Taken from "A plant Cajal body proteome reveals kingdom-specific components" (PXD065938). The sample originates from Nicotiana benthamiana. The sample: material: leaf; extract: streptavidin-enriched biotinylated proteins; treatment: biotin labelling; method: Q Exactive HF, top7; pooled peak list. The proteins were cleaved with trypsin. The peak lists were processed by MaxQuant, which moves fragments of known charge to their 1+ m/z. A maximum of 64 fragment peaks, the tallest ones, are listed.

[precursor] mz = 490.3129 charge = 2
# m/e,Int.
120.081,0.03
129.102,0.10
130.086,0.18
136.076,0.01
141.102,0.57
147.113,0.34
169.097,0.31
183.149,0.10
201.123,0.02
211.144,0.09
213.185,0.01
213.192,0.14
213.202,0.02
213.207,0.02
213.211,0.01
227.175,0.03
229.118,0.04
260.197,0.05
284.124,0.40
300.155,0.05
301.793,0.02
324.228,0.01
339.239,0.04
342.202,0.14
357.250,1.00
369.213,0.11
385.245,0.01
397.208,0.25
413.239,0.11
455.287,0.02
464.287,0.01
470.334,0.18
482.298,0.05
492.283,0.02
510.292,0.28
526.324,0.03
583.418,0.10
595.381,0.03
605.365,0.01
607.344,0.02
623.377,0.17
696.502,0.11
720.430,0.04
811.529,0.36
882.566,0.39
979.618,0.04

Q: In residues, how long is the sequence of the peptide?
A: It has 9 residues.

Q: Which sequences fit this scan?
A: PADLIIPIK
Match probability: 99%

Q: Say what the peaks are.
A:
y1-H2O 129.102
y1-NH3 130.086
a2 141.102
y1 147.113
b2 169.097
internal-IP-CO 183.149
internal-DL-CO 201.123
internal-IP 211.144
internal-LI 227.175
internal-DL 229.118
y2 260.197
b3 284.124
internal-ADL 300.155
internal-IIP 324.228
y3-H2O 339.239
internal-DLI 342.202
y3 357.250
a4 369.213
b4 397.208
internal-ADLI 413.239
internal-DLII 455.287
y4 470.334
a5 482.298
b5-H2O 492.283
b5 510.292
y5 583.418
a6 595.381
b6-H2O 605.365
b6 623.377
y6 696.502
b7 720.430
y7 811.529
y8 882.566
precursor 979.618

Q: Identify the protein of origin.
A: Peptide-N4-(N-acetyl-beta- glucosaminyl)asparagine amidase A-like (LOC104220039, A0A1U7W3D8, Nicotiana sylvestris), residues 199 to 207.

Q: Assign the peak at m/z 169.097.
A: Peak at m/z 169.097, assigned b2: the first 2 residues (PA), charge 1+.

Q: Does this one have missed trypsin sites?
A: None.